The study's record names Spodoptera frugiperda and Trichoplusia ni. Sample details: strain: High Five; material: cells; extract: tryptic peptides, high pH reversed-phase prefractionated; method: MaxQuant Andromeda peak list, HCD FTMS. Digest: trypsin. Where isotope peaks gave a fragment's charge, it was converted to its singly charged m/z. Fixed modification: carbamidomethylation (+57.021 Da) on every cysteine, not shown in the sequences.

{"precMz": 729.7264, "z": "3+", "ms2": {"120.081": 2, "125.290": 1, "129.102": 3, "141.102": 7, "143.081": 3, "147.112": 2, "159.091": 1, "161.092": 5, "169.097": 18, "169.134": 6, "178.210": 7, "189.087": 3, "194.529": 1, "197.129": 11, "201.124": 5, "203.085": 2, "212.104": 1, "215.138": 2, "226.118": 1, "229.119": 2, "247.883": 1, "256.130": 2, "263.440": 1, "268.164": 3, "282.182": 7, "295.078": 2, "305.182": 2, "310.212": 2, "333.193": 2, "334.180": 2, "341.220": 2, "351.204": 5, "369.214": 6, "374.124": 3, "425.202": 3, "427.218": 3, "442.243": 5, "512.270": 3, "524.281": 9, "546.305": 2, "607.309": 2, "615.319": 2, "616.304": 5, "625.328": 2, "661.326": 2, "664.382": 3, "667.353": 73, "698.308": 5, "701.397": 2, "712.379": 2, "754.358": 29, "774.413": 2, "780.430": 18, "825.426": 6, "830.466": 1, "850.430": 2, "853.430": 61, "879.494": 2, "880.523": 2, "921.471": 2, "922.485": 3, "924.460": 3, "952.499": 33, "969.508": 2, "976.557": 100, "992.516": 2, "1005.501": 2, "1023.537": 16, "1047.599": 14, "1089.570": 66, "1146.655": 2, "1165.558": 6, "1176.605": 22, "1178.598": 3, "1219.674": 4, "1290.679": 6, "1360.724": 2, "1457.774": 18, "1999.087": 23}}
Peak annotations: 147.112 is y1 +K; 305.182 is y3 +SA; 442.243 is y4 +H; 667.353 is y6 +PQ; 334.180 is y6^2; 780.430 is y7 +I; 879.494 is y8 +V; 976.557 is y9 +P; 1047.599 is y10 +A; 1146.655 is y11 +V; 1999.087 is y19; 189.087 is b2 +ST; 129.102 is y1-H2O; 201.124 is y2-NH3; 161.092 is a2; 268.164 is internal-VAP; 310.212 is internal-PVI; 425.202 is internal-PPTE; 427.218 is internal-PTEV
Top candidate: STPPTEVTEVVAPVIPQHSAK (high)
Modifications: none
Molecular formula: C97H159N25O32
Calculated monoisotopic mass: 2186.1583 Da
Cleavages seen: 10 of 20
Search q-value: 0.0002
Taxon: Trichoplusia ni